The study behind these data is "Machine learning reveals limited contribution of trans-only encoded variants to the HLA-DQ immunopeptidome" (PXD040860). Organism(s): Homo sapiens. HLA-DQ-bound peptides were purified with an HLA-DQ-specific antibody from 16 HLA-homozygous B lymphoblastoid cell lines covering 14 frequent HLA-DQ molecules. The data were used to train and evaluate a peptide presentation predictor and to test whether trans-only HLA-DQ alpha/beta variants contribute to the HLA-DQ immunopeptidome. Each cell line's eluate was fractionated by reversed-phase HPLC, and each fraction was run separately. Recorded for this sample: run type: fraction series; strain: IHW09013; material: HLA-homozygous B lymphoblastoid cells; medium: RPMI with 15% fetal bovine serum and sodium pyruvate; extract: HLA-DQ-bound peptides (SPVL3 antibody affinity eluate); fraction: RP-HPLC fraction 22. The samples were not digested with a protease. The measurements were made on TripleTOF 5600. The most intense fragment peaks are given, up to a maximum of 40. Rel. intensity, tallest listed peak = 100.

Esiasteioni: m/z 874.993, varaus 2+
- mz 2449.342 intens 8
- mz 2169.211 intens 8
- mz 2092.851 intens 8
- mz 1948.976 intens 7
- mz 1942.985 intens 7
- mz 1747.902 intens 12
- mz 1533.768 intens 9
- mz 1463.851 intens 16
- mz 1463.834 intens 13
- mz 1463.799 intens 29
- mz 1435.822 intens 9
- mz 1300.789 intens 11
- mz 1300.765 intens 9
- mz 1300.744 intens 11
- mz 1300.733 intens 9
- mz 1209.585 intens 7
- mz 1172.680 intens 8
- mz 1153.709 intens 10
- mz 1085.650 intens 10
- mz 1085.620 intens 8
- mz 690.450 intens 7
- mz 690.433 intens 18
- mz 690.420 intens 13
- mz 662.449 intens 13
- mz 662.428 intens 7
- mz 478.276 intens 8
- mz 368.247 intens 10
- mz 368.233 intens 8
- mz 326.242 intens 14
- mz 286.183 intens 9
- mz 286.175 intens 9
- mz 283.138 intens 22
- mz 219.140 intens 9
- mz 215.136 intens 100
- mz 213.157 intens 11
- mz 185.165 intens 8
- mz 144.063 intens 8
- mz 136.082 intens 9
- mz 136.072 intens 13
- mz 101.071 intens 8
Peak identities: y2 +PV at 215.136, y3 +A at 286.175, b2 +VI at 213.157, b3 +I at 326.242, b6 +LNH at 690.433, b10 at 1085.650, b11 +S at 1172.680, b13 +AG at 1300.733, b14 +Y at 1463.799, b9-NH3++ at 478.276, a2 at 185.165, a6 at 662.428, int PGQ at 283.138, immonium Q at 101.071
Ranking:
- VIILNHPGQISAGYAPV | 99%
PTMs: none
Bonds covered: 8 of 16
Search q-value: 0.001
Order not fixed by the main ion series: V1-I2, L4-H6, P7-I10, A12-G13, P16-V17